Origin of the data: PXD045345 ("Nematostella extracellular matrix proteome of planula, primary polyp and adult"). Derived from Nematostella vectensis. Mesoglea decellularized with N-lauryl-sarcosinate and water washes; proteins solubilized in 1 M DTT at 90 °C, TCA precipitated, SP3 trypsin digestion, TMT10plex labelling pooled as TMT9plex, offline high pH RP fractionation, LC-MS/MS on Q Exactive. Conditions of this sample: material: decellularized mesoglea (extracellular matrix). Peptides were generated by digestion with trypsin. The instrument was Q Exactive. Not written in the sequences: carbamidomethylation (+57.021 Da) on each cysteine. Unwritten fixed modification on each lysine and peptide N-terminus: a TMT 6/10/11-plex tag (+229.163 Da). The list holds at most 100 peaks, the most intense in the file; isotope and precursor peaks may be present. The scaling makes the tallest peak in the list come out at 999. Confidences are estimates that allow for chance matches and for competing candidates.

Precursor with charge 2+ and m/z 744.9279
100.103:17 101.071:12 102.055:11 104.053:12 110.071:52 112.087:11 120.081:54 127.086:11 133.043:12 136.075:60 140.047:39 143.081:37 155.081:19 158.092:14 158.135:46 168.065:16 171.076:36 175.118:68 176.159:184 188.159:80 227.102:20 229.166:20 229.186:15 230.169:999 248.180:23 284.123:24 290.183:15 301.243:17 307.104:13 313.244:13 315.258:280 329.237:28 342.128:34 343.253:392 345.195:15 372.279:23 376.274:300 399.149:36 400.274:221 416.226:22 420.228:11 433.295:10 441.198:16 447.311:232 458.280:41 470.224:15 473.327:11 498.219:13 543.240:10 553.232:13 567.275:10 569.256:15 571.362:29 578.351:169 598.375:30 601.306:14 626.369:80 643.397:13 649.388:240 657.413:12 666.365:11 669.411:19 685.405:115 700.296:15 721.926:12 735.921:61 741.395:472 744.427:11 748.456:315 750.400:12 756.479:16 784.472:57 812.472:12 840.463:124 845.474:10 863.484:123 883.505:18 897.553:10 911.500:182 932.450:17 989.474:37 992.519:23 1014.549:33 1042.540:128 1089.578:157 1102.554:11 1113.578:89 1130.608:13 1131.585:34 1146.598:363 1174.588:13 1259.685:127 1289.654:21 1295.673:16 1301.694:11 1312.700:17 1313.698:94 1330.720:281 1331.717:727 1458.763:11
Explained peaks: 376.274: y_1; 447.311: y_2; 578.351: y_3; 649.388: y_4; 748.456: y_5; 863.484: y_6; 992.519: y_7; 1089.578: y_8; 1146.598: y_9; 343.253: b_1; 400.274: b_2; 626.369: b_4; 741.395: b_5; 840.463: b_6; 911.500: b_7; 1042.540: b_8; 1113.578: b_9; 845.474: y_6-H2O; 315.258: a_1; 372.279: a_2; 598.375: a_4; 812.472: a_6; 883.505: a_7; 1014.549: a_8; 735.921: precursor-H2O 2+; 127.086: int(GP-CO); 155.081: int(GP); 227.102: int(PE); 284.123: int(GPE); 342.128: int(PED); 399.149: int(GPED); 441.198: int(PEDV); 102.055: imm E; 104.053: imm M; 230.169: whole tag
What it could be:
#1 LGPEDVAMAK	confident
Mods: only the fixed ones
Calculated mass: 1487.8423 Da
Error: -0.7 ppm
Taxon: Nematostella vectensis
Order not fixed by the main ion series: none